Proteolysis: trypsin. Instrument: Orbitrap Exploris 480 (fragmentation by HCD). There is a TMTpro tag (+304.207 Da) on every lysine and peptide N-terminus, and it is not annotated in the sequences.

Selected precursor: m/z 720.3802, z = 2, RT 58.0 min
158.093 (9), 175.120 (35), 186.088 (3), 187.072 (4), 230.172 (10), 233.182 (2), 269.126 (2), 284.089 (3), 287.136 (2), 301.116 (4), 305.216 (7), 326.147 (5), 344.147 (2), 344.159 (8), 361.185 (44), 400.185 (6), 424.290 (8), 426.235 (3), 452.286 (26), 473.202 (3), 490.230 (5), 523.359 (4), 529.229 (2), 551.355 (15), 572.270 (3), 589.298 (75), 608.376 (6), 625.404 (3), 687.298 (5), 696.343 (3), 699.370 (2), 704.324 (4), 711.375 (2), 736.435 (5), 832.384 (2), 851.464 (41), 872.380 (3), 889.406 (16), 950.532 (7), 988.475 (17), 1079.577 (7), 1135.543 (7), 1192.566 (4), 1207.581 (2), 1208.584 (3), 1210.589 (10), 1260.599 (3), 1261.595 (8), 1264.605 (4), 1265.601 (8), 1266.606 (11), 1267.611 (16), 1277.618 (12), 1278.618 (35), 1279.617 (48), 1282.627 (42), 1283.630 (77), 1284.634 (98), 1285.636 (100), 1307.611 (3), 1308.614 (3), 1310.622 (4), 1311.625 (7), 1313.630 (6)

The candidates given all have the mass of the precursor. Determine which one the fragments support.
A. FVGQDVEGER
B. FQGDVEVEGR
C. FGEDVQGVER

A: FVGQDVEGER.

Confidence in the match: 99%
Peak assignments:
y1 +R 175.12
y3 +GE 361.19
y4 +E 490.23
y5 +V 589.30
y6 +D 704.32
y7 +Q 832.38
y8 +G 889.41
y9 +V 988.48
b1 +F 452.29
b2 +V 551.36
b3 +G 608.38
b4 +Q 736.44
b5 +D 851.46
b6 +V 950.53
b7 +E 1079.58
y1-NH3 158.09
y2-NH3 287.14
y3-NH3 344.16
y4-NH3 473.20
y5-NH3 572.27
y6-NH3 687.30
y8-NH3 872.38
a1 424.29
a2 523.36
precursor-H2O^2+ 711.38
int(GQD) 301.12
int(DVE) 344.15
int(VGQD) 400.19
whole tag 305.22